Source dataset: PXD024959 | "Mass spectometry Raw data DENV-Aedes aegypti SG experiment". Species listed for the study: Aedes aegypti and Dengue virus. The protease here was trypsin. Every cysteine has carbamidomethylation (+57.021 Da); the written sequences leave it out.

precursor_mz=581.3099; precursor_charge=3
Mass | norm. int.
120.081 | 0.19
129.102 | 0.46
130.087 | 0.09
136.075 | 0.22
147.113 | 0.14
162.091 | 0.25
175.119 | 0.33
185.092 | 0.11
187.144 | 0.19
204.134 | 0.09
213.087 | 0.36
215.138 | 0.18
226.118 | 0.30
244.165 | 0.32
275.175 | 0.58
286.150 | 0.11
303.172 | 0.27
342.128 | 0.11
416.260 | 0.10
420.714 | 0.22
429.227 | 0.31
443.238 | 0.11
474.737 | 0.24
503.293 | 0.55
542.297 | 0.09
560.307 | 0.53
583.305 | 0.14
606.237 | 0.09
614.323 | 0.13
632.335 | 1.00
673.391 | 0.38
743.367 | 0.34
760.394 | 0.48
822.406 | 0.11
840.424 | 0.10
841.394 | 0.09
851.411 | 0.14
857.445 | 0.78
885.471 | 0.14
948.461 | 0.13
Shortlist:
1. [Delta:H(2)C(2)]-LYKELPDPQESIQR [90%]
Mods: an acetaldehyde adduct on the N-terminus
Precursor mass error: +1.8 ppm
Matched intensity: 72%
Bonds covered: 9 of 13
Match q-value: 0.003
Protein match: Serotransferrin (TF, Q29443)
Organism: Bos taurus
Ion assignments: 175.119 -> y1, 416.260 -> y3, 503.293 -> y4, 632.335 -> y5, 760.394 -> y6, 857.445 -> y7, 429.227 -> y7^2+, 303.172 -> b2, 560.307 -> b4, 673.391 -> b5, 885.471 -> b7, 443.238 -> b7^2+, 286.150 -> y2-NH3, 614.323 -> y5-H2O, 743.367 -> y6-NH3, 840.424 -> y7-NH3, 420.714 -> y7-NH3^2+, 542.297 -> b4-H2O, 275.175 -> a2, 185.092 -> PD-CO internal, 213.087 -> PD internal, 226.118 -> PQ internal, 136.075 -> imm(Y)